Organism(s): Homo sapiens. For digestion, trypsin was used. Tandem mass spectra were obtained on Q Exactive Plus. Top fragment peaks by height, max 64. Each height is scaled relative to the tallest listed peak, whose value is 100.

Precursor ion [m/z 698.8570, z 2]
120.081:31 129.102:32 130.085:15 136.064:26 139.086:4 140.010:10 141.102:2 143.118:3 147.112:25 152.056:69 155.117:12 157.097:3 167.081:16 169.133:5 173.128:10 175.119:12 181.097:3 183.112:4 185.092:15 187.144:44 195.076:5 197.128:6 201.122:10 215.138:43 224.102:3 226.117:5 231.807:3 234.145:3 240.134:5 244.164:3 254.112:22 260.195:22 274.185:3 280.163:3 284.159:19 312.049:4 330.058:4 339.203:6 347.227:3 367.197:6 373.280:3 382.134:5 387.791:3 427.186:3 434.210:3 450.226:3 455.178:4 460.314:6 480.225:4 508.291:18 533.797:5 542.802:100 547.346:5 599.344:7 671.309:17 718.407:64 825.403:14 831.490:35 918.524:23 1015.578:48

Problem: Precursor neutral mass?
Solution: 1395.699 Da, calculated as (m/z − 1.00728) × 2.

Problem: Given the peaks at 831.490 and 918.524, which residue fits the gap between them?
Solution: The distance between the peaks is 87.034, which fits the residue mass of serine (S), 87.032.

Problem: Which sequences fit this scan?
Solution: TLS[+79.9663]PSLGNSSILK
Chance of being right: 0.99

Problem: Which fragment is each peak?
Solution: {"129.102": "y1-H2O", "130.085": "y1-NH3", "147.112": "y1", "157.097": "PS-CO internal", "167.081": "PS-H2O internal", "173.128": "SL-CO internal", "183.112": "SL-H2O internal", "185.092": "PS internal", "187.144": "a2", "197.128": "b2-H2O", "201.122": "SL internal", "215.138": "b2", "260.195": "y2", "284.159": "b3-H3PO4", "373.280": "y3", "382.134": "b3", "460.314": "y4", "508.291": "y10^2", "542.802": "y11-H3PO4^2", "547.346": "y5", "599.344": "y12-H3PO4^2", "718.407": "y7", "831.490": "y8", "918.524": "y9", "1015.578": "y10"}

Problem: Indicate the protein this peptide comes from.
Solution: Nuclear pore complex protein Nup153 (NUP153, P49790), residues 238 to 250.

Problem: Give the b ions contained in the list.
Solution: b2 and b3.

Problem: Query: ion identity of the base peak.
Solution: m/z 542.802, ion y11-H3PO4^2, the last 11 residues (SPSLGNSSILK), charge 2+ after loss of phosphoric acid.

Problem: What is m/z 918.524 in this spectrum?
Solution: m/z 918.524 is assigned as y9, that is, the last 9 residues (SLGNSSILK), charge 1+.